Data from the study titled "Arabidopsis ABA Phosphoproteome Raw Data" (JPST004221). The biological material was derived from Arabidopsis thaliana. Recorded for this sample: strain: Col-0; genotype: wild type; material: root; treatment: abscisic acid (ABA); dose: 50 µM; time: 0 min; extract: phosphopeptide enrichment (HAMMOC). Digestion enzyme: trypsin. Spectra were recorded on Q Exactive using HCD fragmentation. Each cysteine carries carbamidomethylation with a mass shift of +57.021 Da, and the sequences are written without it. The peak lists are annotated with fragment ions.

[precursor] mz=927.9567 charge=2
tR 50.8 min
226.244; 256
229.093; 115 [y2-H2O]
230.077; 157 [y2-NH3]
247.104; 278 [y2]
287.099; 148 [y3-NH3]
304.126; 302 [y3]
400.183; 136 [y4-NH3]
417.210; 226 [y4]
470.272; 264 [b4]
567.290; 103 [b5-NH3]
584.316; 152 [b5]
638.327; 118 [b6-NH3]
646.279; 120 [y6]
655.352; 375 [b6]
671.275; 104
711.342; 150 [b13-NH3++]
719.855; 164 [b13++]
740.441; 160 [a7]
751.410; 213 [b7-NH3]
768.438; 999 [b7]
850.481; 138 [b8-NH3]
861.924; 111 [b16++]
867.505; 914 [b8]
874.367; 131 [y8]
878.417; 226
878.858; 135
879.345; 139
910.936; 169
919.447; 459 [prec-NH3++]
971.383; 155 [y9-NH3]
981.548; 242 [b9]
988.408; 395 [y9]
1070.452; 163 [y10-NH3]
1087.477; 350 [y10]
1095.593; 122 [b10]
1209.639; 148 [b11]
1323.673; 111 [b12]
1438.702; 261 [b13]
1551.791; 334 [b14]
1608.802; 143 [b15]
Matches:
1. KNNINAIVNNNNDLGNN	0.99
Chemical formula: C74H123N27O29
Theoretical neutral mass: 1853.8980 Da
Precursor mass error: +0.5 ppm
Matched intensity: 89%
Bond coverage: 13 of 16
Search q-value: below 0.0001